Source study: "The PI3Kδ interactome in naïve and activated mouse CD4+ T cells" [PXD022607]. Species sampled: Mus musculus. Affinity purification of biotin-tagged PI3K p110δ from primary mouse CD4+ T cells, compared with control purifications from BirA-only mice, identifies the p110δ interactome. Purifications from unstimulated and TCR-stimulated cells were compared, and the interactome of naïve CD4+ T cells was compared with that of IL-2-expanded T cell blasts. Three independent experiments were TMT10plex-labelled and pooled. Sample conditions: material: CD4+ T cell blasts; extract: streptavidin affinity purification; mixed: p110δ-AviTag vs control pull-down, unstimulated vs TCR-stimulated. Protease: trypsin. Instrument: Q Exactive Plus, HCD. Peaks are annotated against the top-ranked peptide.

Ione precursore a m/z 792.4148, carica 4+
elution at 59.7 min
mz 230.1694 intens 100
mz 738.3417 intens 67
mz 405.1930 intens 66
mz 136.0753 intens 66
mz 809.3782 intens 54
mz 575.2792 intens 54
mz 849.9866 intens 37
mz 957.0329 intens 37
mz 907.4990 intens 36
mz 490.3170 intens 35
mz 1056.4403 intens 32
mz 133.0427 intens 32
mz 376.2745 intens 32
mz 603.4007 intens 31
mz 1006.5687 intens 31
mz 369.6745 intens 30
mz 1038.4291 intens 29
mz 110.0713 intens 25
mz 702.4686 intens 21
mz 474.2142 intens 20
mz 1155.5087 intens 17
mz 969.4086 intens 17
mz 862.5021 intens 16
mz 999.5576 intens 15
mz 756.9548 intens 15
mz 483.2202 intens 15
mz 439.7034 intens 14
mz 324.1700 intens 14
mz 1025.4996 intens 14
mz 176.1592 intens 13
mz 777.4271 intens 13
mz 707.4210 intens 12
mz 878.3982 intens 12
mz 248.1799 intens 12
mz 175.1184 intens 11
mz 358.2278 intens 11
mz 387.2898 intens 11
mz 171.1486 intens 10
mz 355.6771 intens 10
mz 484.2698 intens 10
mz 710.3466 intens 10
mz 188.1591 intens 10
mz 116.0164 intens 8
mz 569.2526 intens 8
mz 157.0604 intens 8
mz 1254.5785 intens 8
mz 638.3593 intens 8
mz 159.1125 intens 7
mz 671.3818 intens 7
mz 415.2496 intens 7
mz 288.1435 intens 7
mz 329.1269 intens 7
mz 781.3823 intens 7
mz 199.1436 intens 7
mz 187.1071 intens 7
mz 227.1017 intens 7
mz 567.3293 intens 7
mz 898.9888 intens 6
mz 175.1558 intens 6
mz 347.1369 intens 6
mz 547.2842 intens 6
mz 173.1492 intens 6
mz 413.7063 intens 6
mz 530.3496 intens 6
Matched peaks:
y(1) +K[TMT6plex]	376.2745
y(2) +N	490.3170
y(3) +I	603.4007
y(4) +V	702.4686
y(5) +C[Carbamidomethyl]	862.5021
y(7) 2+ +K[TMT6plex]H[Carbamidomethyl]	707.4210
y(8) 2+ +V	756.9548
y(10) 2+ +GE	849.9866
y(11) 2+ +D	907.4990
y(12) 2+ +V	957.0329
y(12) 3+	638.3593
y(13) 2+ +V	1006.5687
y(13) 3+	671.3818
b(1) +[TMT6plex]-Q	358.2278
b(2) +G	415.2496
b(3) +C[Carbamidomethyl]	575.2792
b(4) +Y	738.3417
b(5) +A	809.3782
b(6) +C[Carbamidomethyl]	969.4086
b(7) +S	1056.4403
b(8) +V	1155.5087
b(9) +V	1254.5785
y(11)-NH3 2+	898.9888
b(7)-H2O	1038.4291
a(3)	547.2842
a(4)	710.3466
a(5)	781.3823
int. SV-CO	159.1125
int. VV-CO	171.1486
int. SV	187.1071
int. VV	199.1436
int. C[Carbamidomethyl]SV-H2O	329.1269
int. C[Carbamidomethyl]SV	347.1369
immonium H	110.0713
immonium C(cam)	133.0427
immonium Y	136.0753
whole tag	230.1694
Best hit: [TMT6plex]-QGC[Carbamidomethyl]YAC[Carbamidomethyl]SVVVDGEVK[TMT6plex]H[Carbamidomethyl]C[Carbamidomethyl]VINK[TMT6plex]
Assignment confidence: 0.65
Other candidates: none close